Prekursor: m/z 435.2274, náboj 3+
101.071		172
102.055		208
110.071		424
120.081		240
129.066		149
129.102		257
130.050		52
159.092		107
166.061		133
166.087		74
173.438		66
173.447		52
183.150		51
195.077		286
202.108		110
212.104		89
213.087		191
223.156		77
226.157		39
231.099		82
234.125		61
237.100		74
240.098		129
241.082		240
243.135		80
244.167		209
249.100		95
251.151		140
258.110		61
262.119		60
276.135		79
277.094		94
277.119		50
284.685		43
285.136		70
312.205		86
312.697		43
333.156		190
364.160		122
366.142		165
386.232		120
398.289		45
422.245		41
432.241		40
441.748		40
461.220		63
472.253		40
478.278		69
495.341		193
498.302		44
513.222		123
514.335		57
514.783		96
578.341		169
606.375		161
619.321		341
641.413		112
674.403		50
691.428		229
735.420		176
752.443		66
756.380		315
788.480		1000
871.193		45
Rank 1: EEQEPLRKQF
Probability: 98%
Modifications: none
Molecular formula: C57H90N16O19
Monoisotopic mass: 1302.6568 Da
Precursor mass error: +2.7 ppm
Bonds covered: 5 of 9
From protein: Host cell factor C1 regulator 1 (HCFC1R1, Q9NWW0)
Protein positions: 49-58
Observed mass: 1302.660 Da
Residues the ladder does not order: E1-E4, K8-Q9
What each peak is: 101.071 is Imm-Q | 102.055 is a1 | 120.081 is Imm-F | 166.087 is y1 | 231.099 is a2 | 241.082 is b2-H2O | 276.135 is y2-H2O | 277.119 is y2-NH3 | 386.232 is y6-NH3++ | 398.289 is internal-LRK | 422.245 is y3 | 495.341 is internal-PLRK | 514.783 is y8-NH3++ | 578.341 is y4 | 674.403 is y5-NH3 | 691.428 is y5 | 788.480 is y6

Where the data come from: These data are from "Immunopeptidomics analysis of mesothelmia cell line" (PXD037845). In terms of species, the sample is from Homo sapiens. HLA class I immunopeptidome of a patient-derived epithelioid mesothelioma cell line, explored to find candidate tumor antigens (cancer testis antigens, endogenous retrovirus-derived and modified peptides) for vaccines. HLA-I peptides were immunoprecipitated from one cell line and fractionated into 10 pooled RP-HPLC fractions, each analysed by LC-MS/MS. The peptides were analyzed without enzymatic digestion. Instrument used: Orbitrap Fusion.